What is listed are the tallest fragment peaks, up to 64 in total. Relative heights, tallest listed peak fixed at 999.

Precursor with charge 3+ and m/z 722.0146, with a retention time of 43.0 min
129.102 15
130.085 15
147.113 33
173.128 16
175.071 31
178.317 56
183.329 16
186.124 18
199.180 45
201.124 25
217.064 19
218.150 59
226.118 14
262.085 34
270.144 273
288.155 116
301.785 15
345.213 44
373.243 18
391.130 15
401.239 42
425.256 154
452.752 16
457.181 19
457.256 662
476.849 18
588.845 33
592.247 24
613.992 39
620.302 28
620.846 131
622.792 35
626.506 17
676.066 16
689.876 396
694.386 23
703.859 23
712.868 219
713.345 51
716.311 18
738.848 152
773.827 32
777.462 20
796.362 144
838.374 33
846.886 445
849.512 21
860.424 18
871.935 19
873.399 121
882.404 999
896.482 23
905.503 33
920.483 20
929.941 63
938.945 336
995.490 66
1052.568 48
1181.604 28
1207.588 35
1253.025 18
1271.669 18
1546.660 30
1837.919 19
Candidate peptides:
#1 SSLIATDGMNTGRDENGNLAK: probable
Precursor error: -0.3 ppm
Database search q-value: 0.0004
Residues the ladder does not order: G8-L19
Fragment assignments: [(882.404, "y17++"), (846.886, "y16++"), (938.945, "y18++"), (270.144, "b3-H2O+"), (738.848, "y14++"), (796.362, "y15++"), (873.399, "y17-H2O++"), (288.155, "b3+"), (995.490, "y19++"), (929.941, "y18-H2O++"), (218.150, "y2+"), (401.239, "b4+"), (147.113, "y1+"), (838.374, "y16-NH3++"), (175.071, "b2+"), (201.124, "y2-NH3+"), (373.243, "a4+"), (130.085, "y1-NH3+"), (129.102, "y1-H2O+")]

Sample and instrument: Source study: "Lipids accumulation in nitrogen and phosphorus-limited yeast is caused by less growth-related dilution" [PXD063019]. The study's record names Yarrowia lipolytica and Rhodotorula toruloides. Peptides were produced with trypsin as the protease. Acquired with HCD fragmentation.